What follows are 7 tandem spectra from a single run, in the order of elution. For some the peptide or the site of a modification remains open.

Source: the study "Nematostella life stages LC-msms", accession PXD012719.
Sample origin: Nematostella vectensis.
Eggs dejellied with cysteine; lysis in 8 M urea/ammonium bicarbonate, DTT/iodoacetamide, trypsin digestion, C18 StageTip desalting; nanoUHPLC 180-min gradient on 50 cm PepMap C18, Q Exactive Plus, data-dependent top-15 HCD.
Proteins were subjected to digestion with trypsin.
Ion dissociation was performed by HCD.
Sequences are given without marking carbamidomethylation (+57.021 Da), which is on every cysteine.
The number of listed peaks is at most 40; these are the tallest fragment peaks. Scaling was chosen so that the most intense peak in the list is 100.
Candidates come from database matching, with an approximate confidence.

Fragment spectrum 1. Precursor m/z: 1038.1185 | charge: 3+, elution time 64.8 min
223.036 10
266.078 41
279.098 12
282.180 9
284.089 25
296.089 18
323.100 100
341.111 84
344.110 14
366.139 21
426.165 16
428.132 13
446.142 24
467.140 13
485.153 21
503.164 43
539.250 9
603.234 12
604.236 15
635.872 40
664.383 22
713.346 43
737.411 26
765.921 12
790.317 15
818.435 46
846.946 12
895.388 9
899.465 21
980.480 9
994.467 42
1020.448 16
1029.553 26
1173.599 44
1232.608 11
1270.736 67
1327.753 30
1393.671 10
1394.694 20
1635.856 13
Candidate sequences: not identified

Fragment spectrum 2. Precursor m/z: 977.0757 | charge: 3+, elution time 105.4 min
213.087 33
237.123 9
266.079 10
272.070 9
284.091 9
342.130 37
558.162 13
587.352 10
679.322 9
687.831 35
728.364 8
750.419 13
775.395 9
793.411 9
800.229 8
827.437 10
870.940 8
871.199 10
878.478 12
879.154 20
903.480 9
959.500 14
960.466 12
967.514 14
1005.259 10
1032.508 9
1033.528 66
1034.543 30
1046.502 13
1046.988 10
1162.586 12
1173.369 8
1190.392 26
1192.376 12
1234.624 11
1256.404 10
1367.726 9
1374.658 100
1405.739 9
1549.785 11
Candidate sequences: none found

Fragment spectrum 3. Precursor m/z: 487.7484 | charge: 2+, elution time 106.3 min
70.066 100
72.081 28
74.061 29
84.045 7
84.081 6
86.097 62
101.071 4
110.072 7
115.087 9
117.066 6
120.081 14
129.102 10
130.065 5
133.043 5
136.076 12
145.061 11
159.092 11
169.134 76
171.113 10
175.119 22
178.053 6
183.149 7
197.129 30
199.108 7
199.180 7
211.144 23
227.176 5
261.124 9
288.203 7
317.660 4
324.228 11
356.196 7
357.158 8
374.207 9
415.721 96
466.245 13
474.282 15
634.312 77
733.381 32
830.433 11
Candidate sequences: none found

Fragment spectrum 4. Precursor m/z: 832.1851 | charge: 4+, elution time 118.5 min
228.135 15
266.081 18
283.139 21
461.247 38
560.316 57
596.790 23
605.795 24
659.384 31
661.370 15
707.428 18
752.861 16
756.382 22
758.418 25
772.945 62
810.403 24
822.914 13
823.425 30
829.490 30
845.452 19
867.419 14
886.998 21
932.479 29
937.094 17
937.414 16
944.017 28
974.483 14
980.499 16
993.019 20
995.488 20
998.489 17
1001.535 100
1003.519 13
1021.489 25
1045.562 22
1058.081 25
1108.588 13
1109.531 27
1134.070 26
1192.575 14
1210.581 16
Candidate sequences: unidentified

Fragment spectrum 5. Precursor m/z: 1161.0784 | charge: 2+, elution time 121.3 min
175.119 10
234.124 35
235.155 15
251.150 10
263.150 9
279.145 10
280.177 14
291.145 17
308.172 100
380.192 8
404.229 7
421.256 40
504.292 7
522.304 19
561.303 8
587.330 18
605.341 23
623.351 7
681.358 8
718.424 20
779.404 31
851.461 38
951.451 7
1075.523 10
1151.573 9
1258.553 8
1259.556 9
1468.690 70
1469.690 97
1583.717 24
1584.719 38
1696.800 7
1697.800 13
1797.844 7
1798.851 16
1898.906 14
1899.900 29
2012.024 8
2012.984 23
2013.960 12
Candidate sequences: none found

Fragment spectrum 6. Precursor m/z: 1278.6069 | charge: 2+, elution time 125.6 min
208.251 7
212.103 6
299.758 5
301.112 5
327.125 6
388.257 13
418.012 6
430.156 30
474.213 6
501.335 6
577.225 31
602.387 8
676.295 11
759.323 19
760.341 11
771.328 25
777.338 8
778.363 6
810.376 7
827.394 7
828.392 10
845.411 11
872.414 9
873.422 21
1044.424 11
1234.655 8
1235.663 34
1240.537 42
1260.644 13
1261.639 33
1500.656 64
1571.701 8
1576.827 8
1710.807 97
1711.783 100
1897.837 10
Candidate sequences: unidentified

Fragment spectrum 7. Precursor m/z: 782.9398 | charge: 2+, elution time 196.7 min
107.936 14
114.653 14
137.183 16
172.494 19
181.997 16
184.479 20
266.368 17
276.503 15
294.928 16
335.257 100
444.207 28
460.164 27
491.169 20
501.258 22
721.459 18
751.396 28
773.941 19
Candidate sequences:
#1 NLCLFLVAKCKAK | 0.35
#2 something else | 0.65
Fragment matches: 501.26 [b4]; 773.94 [precursor-H2O^2]